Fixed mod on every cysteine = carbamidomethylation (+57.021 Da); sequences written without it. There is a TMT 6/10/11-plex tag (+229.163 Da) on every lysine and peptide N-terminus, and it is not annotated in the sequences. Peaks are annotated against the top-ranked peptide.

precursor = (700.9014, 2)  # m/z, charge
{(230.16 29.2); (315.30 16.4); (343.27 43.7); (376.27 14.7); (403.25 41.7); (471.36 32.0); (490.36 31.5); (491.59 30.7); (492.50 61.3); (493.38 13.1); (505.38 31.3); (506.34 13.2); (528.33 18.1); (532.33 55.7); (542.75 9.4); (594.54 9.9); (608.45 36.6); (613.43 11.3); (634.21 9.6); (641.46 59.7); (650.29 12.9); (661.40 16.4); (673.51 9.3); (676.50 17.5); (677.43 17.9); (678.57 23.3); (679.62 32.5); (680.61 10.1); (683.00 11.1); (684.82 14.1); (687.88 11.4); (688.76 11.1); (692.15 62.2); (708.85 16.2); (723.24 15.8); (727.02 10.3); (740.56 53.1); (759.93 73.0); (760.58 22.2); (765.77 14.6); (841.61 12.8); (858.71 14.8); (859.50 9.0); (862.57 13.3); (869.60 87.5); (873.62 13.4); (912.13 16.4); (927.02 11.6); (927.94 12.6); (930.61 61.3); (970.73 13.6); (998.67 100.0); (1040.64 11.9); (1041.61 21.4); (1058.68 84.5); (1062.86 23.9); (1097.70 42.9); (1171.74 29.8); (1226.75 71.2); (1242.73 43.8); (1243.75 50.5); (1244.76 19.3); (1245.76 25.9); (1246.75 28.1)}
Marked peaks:
403.25: y3
532.33: y4
661.40: y5
760.58: y6
873.62: y7
930.61: y8
1058.68: y9
343.27: b1
471.36: b2
528.33: b3
641.46: b4
740.56: b5
869.60: b6
998.67: b7
1097.70: b8
1226.75: b9
1040.64: y9-H2O
1041.61: y9-NH3
315.30: a1
613.43: a4
841.61: a6
692.15: p-H2O²⁺
Call: LQGLVEEVER
ID confidence: 0.99
Elemental formula: C58[13C]4H106N15[15N]O20
Theoretical neutral mass: 1399.7874 Da
Share of listed intensity explained: 51%
Cleavages seen: 9 of 9
Protein: HAUS augmin-like complex subunit 5 (HAUS5, O94927)
Protein positions: 322-331
Organism: Homo sapiens
Stretches of unproven order: none

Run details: Sample: Homo sapiens. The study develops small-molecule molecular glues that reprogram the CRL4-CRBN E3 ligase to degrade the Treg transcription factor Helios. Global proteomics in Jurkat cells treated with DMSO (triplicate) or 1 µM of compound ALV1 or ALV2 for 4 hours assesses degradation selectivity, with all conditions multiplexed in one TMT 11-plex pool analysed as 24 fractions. Sample conditions: run type: fraction series; strain: Jurkat; material: cells; health: T-cell acute lymphoblastic leukemia cell line; time: 4 hours; tmt channels: vehicle (DMSO) x3, ALV1 1 µM, ALV2 1 µM; fraction: 21. The digesting enzyme was trypsin. Tandem mass spectra were obtained on Orbitrap Fusion Lumos by means of CID fragmentation. Expect fragment mass errors of up to 0.5 m/z.